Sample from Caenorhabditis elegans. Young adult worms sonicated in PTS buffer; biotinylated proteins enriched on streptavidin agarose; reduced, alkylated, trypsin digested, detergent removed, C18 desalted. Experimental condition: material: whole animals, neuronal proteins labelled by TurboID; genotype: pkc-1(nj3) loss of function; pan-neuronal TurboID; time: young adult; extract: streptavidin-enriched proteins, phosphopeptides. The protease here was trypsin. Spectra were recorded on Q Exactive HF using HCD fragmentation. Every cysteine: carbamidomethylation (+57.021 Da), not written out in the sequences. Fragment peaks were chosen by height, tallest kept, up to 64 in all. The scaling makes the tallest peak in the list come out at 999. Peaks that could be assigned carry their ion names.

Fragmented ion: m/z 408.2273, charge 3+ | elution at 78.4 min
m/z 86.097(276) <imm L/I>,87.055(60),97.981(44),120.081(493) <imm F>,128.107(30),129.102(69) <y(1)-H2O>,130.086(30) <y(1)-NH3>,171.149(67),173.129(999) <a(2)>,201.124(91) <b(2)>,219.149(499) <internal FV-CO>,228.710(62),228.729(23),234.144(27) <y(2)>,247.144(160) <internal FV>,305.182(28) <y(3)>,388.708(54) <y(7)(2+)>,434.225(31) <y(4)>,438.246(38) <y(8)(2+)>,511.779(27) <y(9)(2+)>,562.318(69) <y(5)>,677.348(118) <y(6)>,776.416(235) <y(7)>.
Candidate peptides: {"SIFVVDKEASK": "99%"}
Mods: none | Molecular formula: C55H91N13O18 | Precursor error: -0.4 ppm | Intensity explained: 92% | Protein match: Pyruvate carboxylase 1 (pyc-1, O17732) | Protein positions: 1082-1092 | Taxon: Caenorhabditis elegans | Observed mass: 1221.660 Da | Order taken from the database: S1-I2, S10-K11